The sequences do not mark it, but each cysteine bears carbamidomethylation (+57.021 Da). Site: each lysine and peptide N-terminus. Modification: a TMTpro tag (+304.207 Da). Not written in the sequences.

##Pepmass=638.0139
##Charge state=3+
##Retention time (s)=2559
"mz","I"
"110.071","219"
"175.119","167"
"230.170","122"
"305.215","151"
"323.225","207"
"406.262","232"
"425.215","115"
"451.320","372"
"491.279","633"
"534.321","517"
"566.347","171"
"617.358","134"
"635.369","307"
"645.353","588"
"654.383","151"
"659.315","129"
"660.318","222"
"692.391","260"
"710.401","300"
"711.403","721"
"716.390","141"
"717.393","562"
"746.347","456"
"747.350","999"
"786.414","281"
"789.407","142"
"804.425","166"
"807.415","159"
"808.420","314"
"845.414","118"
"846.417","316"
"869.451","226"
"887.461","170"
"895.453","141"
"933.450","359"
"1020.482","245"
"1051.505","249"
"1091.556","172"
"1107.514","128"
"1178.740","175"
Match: ADPGASTANIGSDK, probability 90%
Molecular formula: C68[13C]14H136N18[15N]4O29
Explained intensity: 27%
Backbone bonds with an ion: 6 of 13
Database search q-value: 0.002
From protein: Coiled-coil domain-containing protein 43 (Ccdc43, Q5BK07)
Protein positions: 147-160
Organism: Rattus norvegicus
Assignments:
451.320 y1
566.347 y2
710.401 y4
491.279 b2
645.353 b4
716.390 b5
635.369 y3-H2O
692.391 y4-H2O
617.358 a4
305.215 cleaved tag

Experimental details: Species sampled: Rattus norvegicus. Experimental condition: material: hippocampus; time: young adult (8 weeks old at start); tmt mix: ethanol gavage and water gavage rats; fraction: 19. Digest: trypsin. Data were collected on Q Exactive HF.